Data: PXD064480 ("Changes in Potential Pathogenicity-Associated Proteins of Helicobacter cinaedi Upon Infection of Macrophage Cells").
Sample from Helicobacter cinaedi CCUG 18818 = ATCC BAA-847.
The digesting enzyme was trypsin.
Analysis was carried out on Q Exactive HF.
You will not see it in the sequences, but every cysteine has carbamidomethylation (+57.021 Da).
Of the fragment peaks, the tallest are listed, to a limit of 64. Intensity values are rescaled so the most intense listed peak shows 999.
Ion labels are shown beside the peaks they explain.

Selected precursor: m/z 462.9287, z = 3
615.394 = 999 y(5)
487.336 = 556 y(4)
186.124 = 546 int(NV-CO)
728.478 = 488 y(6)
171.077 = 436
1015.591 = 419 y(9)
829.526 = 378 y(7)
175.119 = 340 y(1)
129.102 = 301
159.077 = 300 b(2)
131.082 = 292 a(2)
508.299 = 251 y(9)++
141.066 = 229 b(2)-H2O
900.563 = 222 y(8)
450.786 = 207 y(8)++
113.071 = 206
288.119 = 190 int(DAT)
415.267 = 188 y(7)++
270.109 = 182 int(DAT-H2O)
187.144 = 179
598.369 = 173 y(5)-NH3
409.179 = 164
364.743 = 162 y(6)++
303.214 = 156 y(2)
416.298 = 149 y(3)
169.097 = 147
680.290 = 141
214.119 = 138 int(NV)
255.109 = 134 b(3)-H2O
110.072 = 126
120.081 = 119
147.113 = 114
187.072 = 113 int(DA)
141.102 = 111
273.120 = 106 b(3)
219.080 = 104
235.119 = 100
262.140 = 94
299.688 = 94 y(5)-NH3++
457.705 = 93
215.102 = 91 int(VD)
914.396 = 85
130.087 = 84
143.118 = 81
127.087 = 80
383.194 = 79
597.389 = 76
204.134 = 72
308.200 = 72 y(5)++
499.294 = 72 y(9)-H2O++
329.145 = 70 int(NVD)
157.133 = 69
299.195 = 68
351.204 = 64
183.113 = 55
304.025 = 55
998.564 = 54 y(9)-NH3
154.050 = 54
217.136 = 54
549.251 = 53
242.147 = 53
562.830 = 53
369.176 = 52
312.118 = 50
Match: GTNVDATIQAIKR
Confidence: 99%
Chemical formula: C58H103N19O20
Error: +1.1 ppm
Bonds covered: 11 of 12
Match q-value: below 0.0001
Protein: UDP-N-acetylmuramoylalanine--D-glutamate ligase (murD, A0AAI8MGZ9)
Protein positions: 296-308